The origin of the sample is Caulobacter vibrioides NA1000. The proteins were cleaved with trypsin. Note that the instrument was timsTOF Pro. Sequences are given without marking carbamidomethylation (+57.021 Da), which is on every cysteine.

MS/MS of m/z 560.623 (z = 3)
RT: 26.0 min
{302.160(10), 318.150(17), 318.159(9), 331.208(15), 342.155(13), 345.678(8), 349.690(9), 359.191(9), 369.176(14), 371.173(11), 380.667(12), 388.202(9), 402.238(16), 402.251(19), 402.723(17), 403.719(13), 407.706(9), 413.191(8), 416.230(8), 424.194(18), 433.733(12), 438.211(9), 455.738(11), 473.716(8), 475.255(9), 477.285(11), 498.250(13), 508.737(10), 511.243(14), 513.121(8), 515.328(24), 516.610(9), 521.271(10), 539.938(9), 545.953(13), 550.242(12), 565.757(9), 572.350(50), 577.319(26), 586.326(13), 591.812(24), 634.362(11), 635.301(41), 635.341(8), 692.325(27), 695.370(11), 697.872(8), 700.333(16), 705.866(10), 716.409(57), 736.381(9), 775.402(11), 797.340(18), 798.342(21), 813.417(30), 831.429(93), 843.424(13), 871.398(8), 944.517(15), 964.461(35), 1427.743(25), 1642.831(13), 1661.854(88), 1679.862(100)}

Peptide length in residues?
Length: 17 residues.

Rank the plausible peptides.
GGHFVHTLN[Deamidated]GSGLAVGR
Chance of being right: 99%

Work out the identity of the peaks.
331.21	y3
402.25	y4
515.33	y5
572.35	y6
716.41	y8
831.43	y9
944.52	y10
591.81	y12^2
498.25	b5
635.30	b6
318.16	b6^2
964.46	b9
511.24	b10^2
813.42	y9-H2O
407.71	y9-NH3^2
705.87	y14-H2O^2
1679.86	parent
342.16	internal GHF

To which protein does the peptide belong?
Serine--tRNA ligase (serS, B8GX53), residues 430 to 446.